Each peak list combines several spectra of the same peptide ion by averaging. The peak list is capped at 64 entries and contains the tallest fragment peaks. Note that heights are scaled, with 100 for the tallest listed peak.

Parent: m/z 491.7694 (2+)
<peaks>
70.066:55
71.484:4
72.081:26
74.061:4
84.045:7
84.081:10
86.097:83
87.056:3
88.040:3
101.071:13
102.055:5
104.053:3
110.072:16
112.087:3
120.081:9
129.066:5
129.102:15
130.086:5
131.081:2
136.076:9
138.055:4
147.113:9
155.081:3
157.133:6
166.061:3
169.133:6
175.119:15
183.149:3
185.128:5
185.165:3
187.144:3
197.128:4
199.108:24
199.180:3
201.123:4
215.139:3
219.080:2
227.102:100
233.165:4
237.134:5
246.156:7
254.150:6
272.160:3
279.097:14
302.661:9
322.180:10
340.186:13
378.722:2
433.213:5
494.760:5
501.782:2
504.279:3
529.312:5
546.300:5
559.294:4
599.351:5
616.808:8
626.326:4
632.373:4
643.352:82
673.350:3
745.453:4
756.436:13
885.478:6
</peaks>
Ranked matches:
  PEIPLGSNR (prob. 99%)
Intensity explained: 61% | Protein: Inner membrane protein YagU (yagU, P0AAA1) | Protein's organism: Escherichia coli
Explained peaks: 175.119 = y1, 433.213 = y4, 546.300 = y5, 643.352 = y6, 322.180 = y6^2, 756.436 = y7, 378.722 = y7^2, 885.478 = y8, 227.102 = b2, 340.186 = b3, 626.326 = y6-NH3, 199.108 = a2, 70.066 = imm P, 84.045 = imm E-H2O, 86.097 = imm L/I, 87.056 = imm N, 102.055 = imm E, 112.087 = imm R-NH3

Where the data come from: Source species: Escherichia coli. The fragmentation method was HCD.